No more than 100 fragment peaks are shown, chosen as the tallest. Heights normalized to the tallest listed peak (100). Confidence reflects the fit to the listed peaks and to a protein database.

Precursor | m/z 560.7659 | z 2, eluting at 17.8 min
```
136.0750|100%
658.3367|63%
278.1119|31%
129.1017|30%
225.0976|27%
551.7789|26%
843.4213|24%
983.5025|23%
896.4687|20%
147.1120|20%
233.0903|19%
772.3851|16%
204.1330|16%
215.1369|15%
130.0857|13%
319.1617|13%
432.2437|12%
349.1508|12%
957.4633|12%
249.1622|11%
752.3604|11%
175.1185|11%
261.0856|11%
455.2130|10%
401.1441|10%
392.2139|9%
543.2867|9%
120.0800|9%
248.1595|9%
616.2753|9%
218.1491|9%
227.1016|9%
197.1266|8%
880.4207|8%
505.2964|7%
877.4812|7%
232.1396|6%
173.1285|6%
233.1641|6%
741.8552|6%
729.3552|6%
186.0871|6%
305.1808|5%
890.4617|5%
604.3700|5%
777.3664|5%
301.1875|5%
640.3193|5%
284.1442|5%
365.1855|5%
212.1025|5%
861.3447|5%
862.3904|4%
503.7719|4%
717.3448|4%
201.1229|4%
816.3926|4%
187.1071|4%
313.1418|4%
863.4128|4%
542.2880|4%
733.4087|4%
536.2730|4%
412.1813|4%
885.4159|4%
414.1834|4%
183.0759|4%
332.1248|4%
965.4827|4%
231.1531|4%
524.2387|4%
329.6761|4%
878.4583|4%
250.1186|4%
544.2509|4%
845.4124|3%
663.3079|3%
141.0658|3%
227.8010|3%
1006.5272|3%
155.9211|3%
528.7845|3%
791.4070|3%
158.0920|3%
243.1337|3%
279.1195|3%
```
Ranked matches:
1. YNANPEIDGK	99%
PTMs: none; Precursor error: -2.1 ppm; Intensity explained: 53%; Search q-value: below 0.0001; Taxon: Caenorhabditis elegans; Neutral mass: 1119.517 Da
Interpreted peaks: 136.0750 Imm-Y, 658.3367 y6, 278.1119 b2, 129.1017 y1-H2O, 843.4213 y8, 147.1120 y1, 772.3851 y7, 204.1330 y2, 215.1369 internal EI-CO, 130.0857 y1-NH3, 319.1617 y3, 432.2437 y4, 349.1508 b3, 957.4633 y9, 261.0856 b2-NH3, 455.2130 internal PEID, 543.2867 y5-H2O, 227.1016 internal PE, 186.0871 internal NA, 640.3193 y6-H2O, 212.1025 internal NP, 187.1071 y2-NH3, 412.1813 internal ANPE, 332.1248 b3-NH3, 329.6761 y6²⁺, 250.1186 a2, 544.2509 y5-NH3, 158.0920 internal NA-CO, 243.1337 internal EI

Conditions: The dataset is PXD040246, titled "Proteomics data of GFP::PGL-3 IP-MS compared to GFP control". This sample is of Caenorhabditis elegans origin. Sample conditions: material: embryos; treatment: heat stress (26 °C); extract: GFP-Trap immunoprecipitation. The digesting enzyme was trypsin. Note that the data were acquired on Orbitrap Exploris 480 with HCD fragmentation.